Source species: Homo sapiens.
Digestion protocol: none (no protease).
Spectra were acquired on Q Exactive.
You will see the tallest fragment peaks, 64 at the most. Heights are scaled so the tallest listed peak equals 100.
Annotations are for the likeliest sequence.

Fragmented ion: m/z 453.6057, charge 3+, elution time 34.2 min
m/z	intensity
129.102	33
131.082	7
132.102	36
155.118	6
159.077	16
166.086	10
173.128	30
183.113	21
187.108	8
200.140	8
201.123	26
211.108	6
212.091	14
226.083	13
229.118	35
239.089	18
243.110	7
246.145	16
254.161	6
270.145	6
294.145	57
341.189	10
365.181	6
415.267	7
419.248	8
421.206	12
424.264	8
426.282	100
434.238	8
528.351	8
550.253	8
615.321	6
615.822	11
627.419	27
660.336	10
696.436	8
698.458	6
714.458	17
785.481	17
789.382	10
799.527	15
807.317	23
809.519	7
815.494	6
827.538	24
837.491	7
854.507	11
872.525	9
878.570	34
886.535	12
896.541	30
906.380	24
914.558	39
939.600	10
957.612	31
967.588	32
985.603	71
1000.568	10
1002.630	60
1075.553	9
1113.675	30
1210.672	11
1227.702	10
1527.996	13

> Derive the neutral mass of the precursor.
M = (m/z − 1.00728) × 3 = 1357.795 Da.

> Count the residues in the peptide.
Residues: 13.

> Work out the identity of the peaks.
{"132.10": "y1 +L", "246.15": "y2 +N", "415.27": "b4", "528.35": "b5 +L", "627.42": "b6 +V", "714.46": "b7 +S", "827.54": "b8 +L", "914.56": "b9 +S", "985.60": "b10 +A", "1227.70": "b12 +QN", "229.12": "y2-NH3", "270.15": "b3-NH3", "696.44": "b7-H2O", "809.52": "b8-H2O", "967.59": "b10-H2O", "1210.67": "b12-NH3", "957.61": "a10"}

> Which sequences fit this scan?
KTGKLVSLSAQNL (prob. 99%)

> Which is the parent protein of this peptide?
Cathepsin S (CTSS, P25774), residues 155 to 167.

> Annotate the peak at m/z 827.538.
At m/z 827.538 the ion is b8, which denotes the first 8 residues (KTGKLVSL), charge 1+.